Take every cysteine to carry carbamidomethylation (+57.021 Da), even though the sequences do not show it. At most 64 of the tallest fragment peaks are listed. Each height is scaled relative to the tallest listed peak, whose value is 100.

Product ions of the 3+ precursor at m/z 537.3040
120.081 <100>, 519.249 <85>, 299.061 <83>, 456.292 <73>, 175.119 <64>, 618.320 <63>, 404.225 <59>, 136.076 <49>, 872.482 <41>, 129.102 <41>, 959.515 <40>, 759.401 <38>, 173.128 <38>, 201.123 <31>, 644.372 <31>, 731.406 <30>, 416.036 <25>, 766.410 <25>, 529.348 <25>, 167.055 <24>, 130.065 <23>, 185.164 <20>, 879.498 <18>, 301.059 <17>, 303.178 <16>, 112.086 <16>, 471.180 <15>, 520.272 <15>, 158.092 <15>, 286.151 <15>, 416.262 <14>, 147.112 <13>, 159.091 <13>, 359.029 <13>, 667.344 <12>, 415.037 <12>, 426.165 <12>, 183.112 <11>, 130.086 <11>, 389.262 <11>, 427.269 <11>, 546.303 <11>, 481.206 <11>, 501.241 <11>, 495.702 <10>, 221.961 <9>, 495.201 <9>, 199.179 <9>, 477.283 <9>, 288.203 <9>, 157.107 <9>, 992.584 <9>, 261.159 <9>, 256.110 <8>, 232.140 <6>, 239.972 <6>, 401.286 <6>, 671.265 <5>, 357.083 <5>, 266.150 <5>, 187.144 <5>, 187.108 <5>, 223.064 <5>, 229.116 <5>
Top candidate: LKFYDVLLVDTAGR, probability 98%
Modifications: none; Error: +1.6 ppm; Intensity explained: 42%; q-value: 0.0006; Order taken from the database: L1-D5
Fragment annotation:
120.081 <100> immonium F, 519.249 <85> y5, 299.061 <83> ?, 456.292 <73> ?, 175.119 <64> y1, 618.320 <63> y6, 404.225 <59> y4, 136.076 <49> immonium Y, 872.482 <41> ?, 129.102 <41> ?, 959.515 <40> ?, 759.401 <38> ?, 173.128 <38> ?, 201.123 <31> ?, 644.372 <31> ?, 731.406 <30> y7, 416.036 <25> ?, 766.410 <25> b6, 529.348 <25> ?, 167.055 <24> ?, 130.065 <23> ?, 185.164 <20> ?, 879.498 <18> b7, 301.059 <17> ?, 303.178 <16> y3, 112.086 <16> immonium R-NH3, 471.180 <15> ?, 520.272 <15> ?, 158.092 <15> y1-NH3, 286.151 <15> y3-NH3, 416.262 <14> ?, 147.112 <13> ?, 159.091 <13> ?, 359.029 <13> ?, 667.344 <12> b5, 415.037 <12> ?, 426.165 <12> int. FYD, 183.112 <11> ?, 130.086 <11> ?, 389.262 <11> ?, 427.269 <11> ?, 546.303 <11> ?, 481.206 <11> ?, 501.241 <11> y5-H2O, 495.702 <10> ?, 221.961 <9> ?, 495.201 <9> ?, 199.179 <9> ?, 477.283 <9> ?, 288.203 <9> ?, 157.107 <9> y1-H2O, 992.584 <9> b8, 261.159 <9> ?, 256.110 <8> ?, 232.140 <6> y2, 239.972 <6> ?, 401.286 <6> ?, 671.265 <5> ?, 357.083 <5> ?, 266.150 <5> ?, 187.144 <5> ?, 187.108 <5> ?, 223.064 <5> ?, 229.116 <5> ?
Another precursor seems to contribute: LSLDDLLQR [z=2] - b2 201.123 | y3 416.262 | y4 529.348 | y5 644.372 | y6 759.401 | y7 872.482 | y8 959.515

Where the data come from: The proteins underwent trypsin digestion. Acquired with HCD fragmentation.